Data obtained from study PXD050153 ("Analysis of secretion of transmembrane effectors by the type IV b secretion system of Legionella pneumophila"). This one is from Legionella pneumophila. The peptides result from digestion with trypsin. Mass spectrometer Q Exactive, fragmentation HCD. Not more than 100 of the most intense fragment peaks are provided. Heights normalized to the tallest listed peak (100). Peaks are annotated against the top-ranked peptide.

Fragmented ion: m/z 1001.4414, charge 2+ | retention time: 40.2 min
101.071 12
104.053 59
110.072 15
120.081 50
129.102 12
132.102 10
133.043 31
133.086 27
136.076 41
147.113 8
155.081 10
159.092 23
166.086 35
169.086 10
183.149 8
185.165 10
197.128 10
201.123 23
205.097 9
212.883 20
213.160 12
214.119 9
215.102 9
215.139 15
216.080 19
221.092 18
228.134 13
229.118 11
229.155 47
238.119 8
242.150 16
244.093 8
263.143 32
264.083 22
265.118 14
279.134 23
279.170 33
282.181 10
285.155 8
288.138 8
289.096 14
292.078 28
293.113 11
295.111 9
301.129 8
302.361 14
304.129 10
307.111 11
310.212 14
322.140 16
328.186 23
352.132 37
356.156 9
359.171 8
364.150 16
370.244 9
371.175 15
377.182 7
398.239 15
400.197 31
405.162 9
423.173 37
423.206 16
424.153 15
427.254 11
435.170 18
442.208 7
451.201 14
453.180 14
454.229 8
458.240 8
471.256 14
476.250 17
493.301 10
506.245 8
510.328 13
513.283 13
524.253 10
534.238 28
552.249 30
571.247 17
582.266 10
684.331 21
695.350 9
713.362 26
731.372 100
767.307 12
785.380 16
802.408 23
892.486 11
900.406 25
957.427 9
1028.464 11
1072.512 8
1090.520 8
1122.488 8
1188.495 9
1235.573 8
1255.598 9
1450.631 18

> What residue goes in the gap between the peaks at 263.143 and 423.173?
The interval measures 160.030 and matches cysteine (C) with carbamidomethylation, residue mass 160.031.

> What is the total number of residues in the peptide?
Peptide length = 19 residues.

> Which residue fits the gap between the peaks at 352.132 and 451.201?
Subtraction gives 99.069, which matches the residue mass of valine (V) (99.068).

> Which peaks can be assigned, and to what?
y1 +L 132.10 | y2 +M 263.14 | y3 +C[Carbamidomethyl] 423.17 | y7 767.31 | y14 1450.63 | b2 +YG 221.09 | b3 +M 352.13 | b4 +V 451.20 | b5 +T 552.25 | b11 1122.49 | b12 +I 1235.57 | y3-18 405.16 | b5-18 534.24 | a4 423.21 | a5 524.25 | internal DGA 244.09 | internal GMV 288.14 | internal GAC[Carbamidomethyl] 289.10 | internal PGNS 356.16 | internal PGNSSQ 571.25 | imm Q 101.07 | imm M 104.05 | imm C(cam) 133.04 | imm Y 136.08

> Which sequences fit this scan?
- YGMVTPGNSSQITDGAC[Carbamidomethyl]ML - 0.99